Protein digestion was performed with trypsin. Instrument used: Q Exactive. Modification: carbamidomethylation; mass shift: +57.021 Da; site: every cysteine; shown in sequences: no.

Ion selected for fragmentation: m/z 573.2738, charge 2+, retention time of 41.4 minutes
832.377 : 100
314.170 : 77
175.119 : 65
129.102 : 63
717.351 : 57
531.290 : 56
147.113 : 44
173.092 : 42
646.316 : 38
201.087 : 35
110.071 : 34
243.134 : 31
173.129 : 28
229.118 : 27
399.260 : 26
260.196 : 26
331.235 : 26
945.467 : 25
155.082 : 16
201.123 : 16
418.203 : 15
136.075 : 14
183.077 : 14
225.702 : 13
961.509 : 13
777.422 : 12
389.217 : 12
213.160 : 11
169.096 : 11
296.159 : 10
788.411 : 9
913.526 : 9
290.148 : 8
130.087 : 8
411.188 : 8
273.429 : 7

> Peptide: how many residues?
It contains 10 residues.

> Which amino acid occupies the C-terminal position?
The residue is arginine (R).

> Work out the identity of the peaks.
y(1) +R	175.119
y(2) +D	290.148
y(3) +Q	418.203
y(4) +I	531.290
y(5) +D	646.316
y(6) +A	717.351
y(7) +D	832.377
y(8) +L	945.467
b(2) +EA	201.087
b(3) +L	314.170
b(2)-H2O	183.077
b(3)-H2O	296.159
b(4)-H2O	411.188
a(2)	173.092
int. LD-CO	201.123
int. LD	229.118

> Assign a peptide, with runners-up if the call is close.
- EALDADIQDR [near certain]

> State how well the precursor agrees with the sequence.
Calculated m/z: 573.2753; error: -2.6 ppm.

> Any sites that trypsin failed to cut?
There are none.

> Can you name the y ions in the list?
y1, y2, y3, y4, y5, y6, y7 and y8.